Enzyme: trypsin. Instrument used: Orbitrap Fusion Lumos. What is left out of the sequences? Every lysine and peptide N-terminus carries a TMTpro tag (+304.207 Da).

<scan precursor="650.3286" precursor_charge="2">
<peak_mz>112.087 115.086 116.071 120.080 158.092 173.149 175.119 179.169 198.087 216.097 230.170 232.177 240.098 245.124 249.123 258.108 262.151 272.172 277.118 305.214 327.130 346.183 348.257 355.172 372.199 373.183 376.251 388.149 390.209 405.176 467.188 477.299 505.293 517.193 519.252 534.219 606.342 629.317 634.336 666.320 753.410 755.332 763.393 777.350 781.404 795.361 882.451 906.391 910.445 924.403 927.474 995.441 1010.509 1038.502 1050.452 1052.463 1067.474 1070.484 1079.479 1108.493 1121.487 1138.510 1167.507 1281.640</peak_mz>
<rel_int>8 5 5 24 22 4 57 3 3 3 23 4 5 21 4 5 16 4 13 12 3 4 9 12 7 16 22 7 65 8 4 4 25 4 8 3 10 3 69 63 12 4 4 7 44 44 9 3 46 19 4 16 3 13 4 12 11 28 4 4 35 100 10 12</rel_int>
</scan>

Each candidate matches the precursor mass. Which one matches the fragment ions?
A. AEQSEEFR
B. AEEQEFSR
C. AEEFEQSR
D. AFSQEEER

Pick C, AEEFEQSR. Ion matches (b and y): 5 for A, 9 for B, 13 for C and 4 for D.

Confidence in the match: high, 99%
Peak annotations: imm R-NH3 at 112.09, imm F at 120.08, y1-NH3 at 158.09, y1 at 175.12, int(QS-H2O) at 198.09, int(QS) at 216.10, int(EQ-H2O) at 240.10, y2-NH3 at 245.12, int(EF-CO) at 249.12, int(EQ) at 258.11, y2 at 262.15, int(EF) at 277.12, cleaved tag at 305.21, a1 at 348.26, y3-H2O at 372.20, y3-NH3 at 373.18, b1 at 376.25, y3 at 390.21, int(FEQ) at 405.18, a2 at 477.30, b2 at 505.29, y4 at 519.25, int(EFEQ) at 534.22, a3 at 606.34, b3 at 634.34, y5 at 666.32, a4 at 753.41, b4-H2O at 763.39, y6-H2O at 777.35, b4 at 781.40, y6 at 795.36, a5 at 882.45, y7-H2O at 906.39, b5 at 910.45, y7 at 924.40, a6 at 1010.51, b6 at 1038.50